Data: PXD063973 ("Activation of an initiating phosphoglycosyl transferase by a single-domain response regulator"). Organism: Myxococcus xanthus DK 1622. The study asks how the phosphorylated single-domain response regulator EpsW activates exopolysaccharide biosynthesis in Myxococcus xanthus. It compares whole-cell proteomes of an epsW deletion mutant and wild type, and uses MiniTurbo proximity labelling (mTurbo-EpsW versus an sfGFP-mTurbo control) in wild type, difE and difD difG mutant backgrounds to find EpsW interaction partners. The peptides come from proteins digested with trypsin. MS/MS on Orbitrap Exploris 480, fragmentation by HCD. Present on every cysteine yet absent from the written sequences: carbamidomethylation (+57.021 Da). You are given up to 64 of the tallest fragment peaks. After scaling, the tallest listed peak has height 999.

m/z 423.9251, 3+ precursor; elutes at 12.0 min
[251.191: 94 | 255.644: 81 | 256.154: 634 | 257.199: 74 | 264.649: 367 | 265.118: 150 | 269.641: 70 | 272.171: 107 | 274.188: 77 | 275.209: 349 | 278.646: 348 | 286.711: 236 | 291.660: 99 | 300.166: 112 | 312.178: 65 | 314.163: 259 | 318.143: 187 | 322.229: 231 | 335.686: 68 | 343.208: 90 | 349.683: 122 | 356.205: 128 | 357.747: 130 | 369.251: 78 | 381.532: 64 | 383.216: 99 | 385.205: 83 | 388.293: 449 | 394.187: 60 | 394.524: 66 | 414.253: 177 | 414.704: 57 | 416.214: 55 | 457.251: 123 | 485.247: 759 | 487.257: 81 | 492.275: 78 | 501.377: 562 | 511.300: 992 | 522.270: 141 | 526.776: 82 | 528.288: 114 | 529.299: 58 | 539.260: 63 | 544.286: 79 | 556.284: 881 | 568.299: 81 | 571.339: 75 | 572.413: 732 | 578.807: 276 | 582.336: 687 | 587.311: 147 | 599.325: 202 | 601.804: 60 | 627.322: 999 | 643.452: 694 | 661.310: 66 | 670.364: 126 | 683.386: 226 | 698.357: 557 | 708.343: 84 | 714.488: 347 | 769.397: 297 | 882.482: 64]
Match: ARQEAAAALLKK
Assignment confidence: 99%
Calculated monoisotopic mass: 1268.7565 Da | Precursor error: -2.4 ppm | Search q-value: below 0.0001 | Source protein: Iron compound ABC transporter, periplasmic iron compound-binding protein (MXAN_6000, Q1CZN8) | Protein positions: 230-241 | Taxon: Myxococcus xanthus
Annotation: 251.191 -> y4++, 257.199 -> y2-H2O, 269.641 -> b5-H2O++, 275.209 -> y2, 278.646 -> b5++, 286.711 -> y5++, 314.163 -> b6++, 322.229 -> y6++, 349.683 -> b7++, 356.205 -> b3, 357.747 -> y7++, 369.251 -> AALL internal, 385.205 -> b8++, 388.293 -> y3, 457.251 -> a4, 485.247 -> b4, 501.377 -> y4, 528.288 -> a5, 539.260 -> b5-NH3, 556.284 -> b5, 572.413 -> y5, 599.325 -> a6, 627.322 -> b6, 643.452 -> y6, 670.364 -> a7, 698.357 -> b7, 714.488 -> y7, 769.397 -> b8, 882.482 -> b9